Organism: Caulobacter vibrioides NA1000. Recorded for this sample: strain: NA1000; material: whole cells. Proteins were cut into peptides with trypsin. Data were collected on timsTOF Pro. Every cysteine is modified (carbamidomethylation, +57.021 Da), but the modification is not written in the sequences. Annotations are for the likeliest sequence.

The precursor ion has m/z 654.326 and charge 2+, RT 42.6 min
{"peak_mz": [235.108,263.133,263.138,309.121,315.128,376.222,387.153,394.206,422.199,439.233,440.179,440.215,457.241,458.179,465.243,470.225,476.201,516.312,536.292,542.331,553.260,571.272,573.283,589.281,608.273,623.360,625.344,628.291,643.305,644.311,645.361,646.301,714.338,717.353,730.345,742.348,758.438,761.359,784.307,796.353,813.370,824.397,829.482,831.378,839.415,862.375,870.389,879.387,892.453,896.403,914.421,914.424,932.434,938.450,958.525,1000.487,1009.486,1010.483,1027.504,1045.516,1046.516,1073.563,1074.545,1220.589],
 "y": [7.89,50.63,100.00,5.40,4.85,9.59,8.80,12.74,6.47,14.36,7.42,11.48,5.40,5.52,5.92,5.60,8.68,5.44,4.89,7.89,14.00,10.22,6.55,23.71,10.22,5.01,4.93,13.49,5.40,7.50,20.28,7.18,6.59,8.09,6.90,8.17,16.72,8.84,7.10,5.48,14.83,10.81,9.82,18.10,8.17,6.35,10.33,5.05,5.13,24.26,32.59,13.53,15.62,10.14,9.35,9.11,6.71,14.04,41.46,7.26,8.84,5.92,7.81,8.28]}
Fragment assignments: 516.312 y4, 645.361 y5, 758.438 y6, 829.482 y7, 958.525 y8, 1073.563 y9, 235.108 b2
Proposed peptide: SFDQ[Deamidated]ALEEVLR - 0.90
Chemical formula: C57H90N14O21
Monoisotopic mass: 1306.6405 Da
Intensity explained: 10%
Bonds covered: 6 of 10
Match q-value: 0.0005
From protein: NADP-dependent malic enzyme (CCNA_03663, A0A0H3CFK2)
Position in protein: 567-577
Protein's organism: Caulobacter vibrioides
Measured neutral mass: 1306.637 Da